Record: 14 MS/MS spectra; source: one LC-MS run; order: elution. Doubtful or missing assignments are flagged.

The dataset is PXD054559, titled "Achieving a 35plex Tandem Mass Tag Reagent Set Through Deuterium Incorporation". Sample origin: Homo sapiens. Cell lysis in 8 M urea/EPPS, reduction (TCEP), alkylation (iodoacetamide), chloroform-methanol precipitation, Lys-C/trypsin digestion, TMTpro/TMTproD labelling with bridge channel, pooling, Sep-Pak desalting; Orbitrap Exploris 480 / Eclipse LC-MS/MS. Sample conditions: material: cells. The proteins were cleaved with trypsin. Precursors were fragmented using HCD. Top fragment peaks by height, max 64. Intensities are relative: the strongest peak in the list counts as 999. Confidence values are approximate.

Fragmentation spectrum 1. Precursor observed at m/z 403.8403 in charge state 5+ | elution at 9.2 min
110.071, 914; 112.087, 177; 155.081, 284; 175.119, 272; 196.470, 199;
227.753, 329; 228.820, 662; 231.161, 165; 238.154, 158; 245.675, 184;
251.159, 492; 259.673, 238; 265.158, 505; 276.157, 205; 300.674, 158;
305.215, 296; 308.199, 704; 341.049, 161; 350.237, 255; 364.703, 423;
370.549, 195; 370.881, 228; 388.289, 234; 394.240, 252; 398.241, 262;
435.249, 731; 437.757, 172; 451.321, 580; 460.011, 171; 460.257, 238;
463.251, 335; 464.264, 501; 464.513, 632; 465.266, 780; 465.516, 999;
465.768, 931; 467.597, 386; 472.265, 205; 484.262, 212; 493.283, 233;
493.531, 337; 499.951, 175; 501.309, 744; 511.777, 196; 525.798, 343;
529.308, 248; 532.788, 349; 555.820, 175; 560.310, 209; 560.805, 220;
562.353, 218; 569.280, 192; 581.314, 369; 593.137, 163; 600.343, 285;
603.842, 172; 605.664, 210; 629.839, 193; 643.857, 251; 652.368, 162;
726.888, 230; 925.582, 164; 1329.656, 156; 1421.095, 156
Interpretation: unidentified

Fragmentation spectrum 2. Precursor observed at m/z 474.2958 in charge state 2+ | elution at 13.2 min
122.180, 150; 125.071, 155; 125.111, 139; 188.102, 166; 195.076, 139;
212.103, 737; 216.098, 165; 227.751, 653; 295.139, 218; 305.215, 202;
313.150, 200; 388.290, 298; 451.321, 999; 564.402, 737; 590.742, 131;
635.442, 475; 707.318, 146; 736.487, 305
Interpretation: unknown

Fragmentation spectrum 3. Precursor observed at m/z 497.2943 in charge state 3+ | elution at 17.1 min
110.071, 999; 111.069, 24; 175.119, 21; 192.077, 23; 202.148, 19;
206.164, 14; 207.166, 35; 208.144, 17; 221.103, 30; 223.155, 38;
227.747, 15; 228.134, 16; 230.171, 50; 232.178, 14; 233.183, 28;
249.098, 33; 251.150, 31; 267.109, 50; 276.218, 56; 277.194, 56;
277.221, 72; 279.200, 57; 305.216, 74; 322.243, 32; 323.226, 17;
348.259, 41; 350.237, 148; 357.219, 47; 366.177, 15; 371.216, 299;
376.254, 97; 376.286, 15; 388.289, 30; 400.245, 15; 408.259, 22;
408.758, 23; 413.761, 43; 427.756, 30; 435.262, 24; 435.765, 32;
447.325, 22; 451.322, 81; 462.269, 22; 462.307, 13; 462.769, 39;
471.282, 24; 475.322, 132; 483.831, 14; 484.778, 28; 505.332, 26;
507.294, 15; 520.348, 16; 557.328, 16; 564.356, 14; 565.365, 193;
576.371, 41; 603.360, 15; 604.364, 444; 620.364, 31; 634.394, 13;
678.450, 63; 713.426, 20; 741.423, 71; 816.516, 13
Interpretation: unknown

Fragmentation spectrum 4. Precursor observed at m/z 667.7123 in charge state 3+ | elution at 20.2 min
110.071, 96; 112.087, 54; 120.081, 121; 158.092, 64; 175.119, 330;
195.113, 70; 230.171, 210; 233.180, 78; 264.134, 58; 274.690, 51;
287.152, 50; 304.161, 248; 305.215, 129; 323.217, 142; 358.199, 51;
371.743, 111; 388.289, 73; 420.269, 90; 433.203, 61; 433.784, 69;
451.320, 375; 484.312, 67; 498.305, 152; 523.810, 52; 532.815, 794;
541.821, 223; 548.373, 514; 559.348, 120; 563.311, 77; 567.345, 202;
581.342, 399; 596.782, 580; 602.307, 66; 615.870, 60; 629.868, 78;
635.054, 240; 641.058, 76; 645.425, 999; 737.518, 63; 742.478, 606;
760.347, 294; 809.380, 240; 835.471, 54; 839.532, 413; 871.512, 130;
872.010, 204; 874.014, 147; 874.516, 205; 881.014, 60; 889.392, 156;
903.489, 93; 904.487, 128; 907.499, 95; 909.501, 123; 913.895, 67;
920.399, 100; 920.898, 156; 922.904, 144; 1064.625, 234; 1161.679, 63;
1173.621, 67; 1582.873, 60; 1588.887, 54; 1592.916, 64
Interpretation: not identified

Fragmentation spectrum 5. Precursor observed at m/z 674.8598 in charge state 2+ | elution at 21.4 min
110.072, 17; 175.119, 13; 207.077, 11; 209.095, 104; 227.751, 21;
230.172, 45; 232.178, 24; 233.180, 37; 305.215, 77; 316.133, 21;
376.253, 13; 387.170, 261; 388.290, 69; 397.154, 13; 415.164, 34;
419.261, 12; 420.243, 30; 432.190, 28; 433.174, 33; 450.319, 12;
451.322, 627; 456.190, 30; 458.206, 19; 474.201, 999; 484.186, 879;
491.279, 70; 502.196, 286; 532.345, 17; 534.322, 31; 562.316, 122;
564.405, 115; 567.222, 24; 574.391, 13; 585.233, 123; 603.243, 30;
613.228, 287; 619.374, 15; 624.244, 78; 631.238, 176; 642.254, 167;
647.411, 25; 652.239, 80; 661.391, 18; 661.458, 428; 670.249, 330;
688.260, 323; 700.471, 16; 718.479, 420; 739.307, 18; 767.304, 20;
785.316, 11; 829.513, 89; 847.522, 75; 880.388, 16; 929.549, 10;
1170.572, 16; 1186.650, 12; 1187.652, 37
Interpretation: [+42.0106]-MAAEADGPLK[+304.2071] - 0.55
Assignments:
cleaved tag	305.215
b(3)	316.133
y(1)	451.322
y(2)	564.405
a(6)	603.243
b(6)-H2O	613.228
b(6)	631.238
y(3)	661.458
b(7)-H2O	670.249
b(7)	688.260
y(4)-H2O	700.471
y(4)	718.479
b(8)-H2O	767.304
b(8)	785.316
b(9)-H2O	880.388

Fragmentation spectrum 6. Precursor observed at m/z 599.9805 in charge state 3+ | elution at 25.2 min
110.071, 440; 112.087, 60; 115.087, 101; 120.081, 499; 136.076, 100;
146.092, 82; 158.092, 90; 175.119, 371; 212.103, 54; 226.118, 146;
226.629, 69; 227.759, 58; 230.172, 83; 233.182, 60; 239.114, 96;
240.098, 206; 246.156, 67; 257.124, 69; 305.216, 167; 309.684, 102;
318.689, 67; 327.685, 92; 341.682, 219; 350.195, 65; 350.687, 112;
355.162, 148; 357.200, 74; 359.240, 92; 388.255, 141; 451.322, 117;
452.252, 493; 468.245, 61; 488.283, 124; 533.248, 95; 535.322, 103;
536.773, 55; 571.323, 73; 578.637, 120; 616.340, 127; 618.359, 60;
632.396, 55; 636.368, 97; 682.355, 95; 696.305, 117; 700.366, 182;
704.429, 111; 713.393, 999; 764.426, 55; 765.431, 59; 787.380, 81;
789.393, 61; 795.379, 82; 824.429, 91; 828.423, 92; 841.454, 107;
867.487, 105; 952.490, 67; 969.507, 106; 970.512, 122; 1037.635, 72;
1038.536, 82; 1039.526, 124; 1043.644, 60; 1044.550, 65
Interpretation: [+304.2071]-M[+15.9949]FTQQQPQELAR selected as M+1 - 0.90
Share of listed intensity explained: 57%
Assignments:
imm. R-NH3	112.087
imm. F	120.081
y(1)-NH3	158.092
y(1)	175.119
int(QP)	226.118
y(2)	246.156
int(QQ)	257.124
cleaved tag	305.216
int(PQE)	355.162
y(6)++	357.200
y(3)	359.240
b(1)	452.252
int(PQEL)	468.245
y(4)	488.283
b(2)-CH4SO	535.322
a(2)	571.323
y(5)	616.340
b(3)-CH4SO	636.368
b(3)-H2O	682.355
b(3)	700.366
y(6)	713.393
b(4)-CH4SO	764.426
b(4)-CH4SO isotope	765.431
y(7)-NH3	824.429
b(4)	828.423
y(7)	841.454
y(8)-NH3	952.490
y(8)	969.507
y(8) isotope	970.512
Apparently also in the isolation window: [+304.2071]-QTLGYHVYPTC[+57.0215]R/3 at m/z 600.31, with y(4) 533.248, b(4) 704.429, y(6) 795.379, b(5) 867.487

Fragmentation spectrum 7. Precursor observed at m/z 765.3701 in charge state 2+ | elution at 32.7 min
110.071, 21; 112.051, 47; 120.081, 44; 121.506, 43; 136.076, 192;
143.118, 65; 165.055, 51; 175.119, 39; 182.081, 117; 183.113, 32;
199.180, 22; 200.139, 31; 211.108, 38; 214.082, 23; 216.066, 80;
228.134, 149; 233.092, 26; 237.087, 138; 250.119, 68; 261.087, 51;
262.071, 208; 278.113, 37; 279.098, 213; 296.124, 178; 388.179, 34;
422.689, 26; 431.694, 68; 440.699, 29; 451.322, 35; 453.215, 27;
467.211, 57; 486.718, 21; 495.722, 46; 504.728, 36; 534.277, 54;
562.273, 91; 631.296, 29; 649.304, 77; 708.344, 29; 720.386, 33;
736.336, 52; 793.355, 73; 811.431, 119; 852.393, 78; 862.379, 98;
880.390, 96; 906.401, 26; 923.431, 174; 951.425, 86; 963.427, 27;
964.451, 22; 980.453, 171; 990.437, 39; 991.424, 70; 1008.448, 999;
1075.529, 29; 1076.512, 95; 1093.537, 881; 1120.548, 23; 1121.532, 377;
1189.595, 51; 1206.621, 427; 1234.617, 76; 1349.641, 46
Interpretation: not identified

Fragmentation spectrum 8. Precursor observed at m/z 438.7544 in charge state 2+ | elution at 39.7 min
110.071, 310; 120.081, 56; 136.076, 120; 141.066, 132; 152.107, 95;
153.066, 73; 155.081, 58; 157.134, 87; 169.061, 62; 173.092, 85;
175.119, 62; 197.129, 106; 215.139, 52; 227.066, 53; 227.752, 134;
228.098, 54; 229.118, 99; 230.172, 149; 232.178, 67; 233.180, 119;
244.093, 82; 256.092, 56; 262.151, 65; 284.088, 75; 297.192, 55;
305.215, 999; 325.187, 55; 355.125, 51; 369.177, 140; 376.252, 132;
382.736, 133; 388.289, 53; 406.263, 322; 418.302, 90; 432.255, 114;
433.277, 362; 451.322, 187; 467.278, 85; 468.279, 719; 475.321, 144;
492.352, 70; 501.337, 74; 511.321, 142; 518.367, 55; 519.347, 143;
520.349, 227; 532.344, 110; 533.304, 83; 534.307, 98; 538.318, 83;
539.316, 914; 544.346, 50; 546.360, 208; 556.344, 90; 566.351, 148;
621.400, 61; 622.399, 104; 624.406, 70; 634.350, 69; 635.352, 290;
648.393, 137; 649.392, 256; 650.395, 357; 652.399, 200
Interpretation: no confident match

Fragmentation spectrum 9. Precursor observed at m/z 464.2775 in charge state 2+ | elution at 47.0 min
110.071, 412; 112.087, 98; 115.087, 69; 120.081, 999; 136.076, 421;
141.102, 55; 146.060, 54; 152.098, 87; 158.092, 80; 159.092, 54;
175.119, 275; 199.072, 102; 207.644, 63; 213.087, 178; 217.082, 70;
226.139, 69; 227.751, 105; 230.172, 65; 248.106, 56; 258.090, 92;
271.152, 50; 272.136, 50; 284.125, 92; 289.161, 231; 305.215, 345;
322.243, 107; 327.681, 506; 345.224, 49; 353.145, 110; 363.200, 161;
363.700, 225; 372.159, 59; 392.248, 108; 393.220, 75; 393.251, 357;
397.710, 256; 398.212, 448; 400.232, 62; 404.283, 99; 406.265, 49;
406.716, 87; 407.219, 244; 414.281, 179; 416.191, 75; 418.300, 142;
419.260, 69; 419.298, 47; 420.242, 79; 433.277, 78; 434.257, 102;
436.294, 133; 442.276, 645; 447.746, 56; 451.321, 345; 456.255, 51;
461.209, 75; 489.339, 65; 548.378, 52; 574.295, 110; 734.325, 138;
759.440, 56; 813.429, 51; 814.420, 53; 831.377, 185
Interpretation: no reliable match

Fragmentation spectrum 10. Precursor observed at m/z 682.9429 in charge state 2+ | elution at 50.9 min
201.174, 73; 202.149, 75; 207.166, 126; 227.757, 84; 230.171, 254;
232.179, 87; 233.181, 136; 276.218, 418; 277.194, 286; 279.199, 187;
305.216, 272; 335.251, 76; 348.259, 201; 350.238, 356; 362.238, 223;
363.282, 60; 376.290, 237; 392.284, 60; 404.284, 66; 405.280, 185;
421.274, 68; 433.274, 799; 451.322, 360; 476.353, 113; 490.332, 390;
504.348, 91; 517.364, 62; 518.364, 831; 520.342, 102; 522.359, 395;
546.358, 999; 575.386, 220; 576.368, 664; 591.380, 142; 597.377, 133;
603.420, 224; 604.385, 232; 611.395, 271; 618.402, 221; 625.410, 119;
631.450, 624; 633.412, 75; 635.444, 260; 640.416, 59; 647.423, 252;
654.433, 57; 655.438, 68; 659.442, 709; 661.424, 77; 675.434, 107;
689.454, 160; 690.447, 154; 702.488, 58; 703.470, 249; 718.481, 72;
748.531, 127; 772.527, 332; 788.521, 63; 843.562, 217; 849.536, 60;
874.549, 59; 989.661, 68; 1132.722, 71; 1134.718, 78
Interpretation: unassigned

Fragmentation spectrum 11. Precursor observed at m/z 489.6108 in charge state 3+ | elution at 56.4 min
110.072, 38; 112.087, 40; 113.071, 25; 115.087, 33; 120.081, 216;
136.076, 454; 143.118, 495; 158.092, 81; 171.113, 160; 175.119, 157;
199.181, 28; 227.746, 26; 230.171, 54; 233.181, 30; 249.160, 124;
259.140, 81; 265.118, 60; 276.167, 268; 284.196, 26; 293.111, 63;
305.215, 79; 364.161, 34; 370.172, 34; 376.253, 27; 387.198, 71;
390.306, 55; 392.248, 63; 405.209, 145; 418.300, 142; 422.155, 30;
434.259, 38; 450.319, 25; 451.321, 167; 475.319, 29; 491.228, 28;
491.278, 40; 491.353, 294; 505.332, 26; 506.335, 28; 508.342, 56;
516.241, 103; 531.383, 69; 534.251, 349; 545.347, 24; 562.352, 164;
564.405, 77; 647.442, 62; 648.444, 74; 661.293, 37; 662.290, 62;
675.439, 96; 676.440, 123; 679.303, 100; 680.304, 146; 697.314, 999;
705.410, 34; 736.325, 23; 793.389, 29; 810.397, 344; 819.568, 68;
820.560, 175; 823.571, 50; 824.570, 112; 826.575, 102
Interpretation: no reliable match

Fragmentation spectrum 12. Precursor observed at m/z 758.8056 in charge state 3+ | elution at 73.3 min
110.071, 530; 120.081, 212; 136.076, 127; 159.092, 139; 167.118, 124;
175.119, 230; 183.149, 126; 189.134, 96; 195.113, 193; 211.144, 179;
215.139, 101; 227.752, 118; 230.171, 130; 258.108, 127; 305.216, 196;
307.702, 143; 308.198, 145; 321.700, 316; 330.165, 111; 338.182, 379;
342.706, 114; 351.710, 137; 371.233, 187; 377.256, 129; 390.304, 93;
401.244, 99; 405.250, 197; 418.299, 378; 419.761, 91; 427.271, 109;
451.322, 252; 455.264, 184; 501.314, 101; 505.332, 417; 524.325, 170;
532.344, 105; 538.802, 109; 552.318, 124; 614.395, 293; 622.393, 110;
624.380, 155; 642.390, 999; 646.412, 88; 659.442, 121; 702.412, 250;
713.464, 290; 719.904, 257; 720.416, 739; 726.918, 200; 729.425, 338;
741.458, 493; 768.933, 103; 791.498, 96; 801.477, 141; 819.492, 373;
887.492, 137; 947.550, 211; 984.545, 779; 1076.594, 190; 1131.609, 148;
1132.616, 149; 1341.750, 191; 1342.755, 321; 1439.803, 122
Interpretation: no reliable match

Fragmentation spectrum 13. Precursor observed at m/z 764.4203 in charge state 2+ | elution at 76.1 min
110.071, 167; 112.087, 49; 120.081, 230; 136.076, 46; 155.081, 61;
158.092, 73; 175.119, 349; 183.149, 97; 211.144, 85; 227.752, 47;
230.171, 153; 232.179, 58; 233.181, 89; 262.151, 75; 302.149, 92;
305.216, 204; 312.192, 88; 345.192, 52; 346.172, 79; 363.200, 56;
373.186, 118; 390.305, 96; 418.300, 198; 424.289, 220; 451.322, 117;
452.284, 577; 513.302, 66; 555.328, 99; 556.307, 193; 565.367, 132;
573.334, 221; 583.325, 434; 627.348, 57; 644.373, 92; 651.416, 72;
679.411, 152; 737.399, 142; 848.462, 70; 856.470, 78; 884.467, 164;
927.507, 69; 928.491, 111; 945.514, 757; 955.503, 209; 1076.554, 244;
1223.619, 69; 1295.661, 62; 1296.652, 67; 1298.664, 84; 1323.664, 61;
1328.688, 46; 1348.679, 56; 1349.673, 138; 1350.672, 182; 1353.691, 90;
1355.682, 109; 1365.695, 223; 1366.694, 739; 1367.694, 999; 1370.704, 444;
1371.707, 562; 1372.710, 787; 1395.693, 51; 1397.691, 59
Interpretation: no reliable match

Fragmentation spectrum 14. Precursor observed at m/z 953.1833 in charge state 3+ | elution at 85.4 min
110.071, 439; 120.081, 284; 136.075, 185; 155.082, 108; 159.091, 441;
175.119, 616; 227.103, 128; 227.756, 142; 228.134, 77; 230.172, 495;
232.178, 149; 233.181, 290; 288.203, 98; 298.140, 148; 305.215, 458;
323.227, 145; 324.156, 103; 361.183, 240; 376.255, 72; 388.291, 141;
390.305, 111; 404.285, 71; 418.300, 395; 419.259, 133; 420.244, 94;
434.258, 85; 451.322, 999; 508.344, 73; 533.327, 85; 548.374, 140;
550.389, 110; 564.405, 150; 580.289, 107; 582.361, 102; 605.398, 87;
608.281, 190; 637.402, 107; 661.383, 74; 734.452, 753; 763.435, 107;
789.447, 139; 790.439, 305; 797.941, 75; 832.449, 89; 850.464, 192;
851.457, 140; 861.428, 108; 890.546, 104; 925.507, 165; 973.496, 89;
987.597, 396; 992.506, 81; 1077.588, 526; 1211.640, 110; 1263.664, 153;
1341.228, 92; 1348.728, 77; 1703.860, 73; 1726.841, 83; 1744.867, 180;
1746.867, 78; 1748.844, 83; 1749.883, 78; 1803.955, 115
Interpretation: [+304.2071]-ISNGSSINWPPEFHPGVPWK[+304.2071] - 0.99
Share of listed intensity explained: 51% | Source protein: Trinucleotide repeat-containing gene 6C protein (TNRC6C, Q9HCJ0) | Location: 1584-1603 | Taxon: Homo sapiens
Assignments:
imm. H	110.071
imm. F	120.081
int(PG)	155.082
imm. W	159.091
int(PE)	227.103
int(IN)	228.134
cleaved tag	305.215
int(PPE)	324.156
a(1)	390.305
b(1)	418.300
y(1)	451.322
int(PPEFH)	608.281
y(2)	637.402
y(3)	734.452
b(5)	763.435
y(11)++	797.941
b(6)-H2O	832.449
b(6)	850.464
y(5)	890.546
y(6)	987.597
b(8)	1077.588
b(9)	1263.664